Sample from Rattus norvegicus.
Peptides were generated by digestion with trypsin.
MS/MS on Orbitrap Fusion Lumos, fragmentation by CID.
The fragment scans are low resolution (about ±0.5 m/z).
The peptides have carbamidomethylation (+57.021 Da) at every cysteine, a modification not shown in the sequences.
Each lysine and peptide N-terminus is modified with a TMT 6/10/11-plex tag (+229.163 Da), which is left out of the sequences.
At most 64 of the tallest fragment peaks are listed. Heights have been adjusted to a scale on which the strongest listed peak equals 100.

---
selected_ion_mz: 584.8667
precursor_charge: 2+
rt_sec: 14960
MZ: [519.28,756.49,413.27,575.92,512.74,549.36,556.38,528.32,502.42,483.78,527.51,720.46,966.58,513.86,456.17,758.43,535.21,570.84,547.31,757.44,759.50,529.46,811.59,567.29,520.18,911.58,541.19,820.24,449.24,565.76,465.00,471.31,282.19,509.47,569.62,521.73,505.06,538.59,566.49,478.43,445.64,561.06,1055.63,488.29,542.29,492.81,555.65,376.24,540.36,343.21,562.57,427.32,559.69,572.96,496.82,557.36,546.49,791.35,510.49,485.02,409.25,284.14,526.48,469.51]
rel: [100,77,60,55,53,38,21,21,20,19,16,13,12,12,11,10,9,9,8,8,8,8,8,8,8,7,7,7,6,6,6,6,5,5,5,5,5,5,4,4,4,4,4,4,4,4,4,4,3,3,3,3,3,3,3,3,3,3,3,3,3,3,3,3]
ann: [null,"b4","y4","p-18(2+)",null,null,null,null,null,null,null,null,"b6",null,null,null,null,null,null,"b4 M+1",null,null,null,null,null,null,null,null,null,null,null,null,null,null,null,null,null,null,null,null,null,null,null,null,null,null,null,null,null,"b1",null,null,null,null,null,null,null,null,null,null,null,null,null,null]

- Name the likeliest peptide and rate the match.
  IWQVPLAL
How sure: strong, 95%
Also possible: none found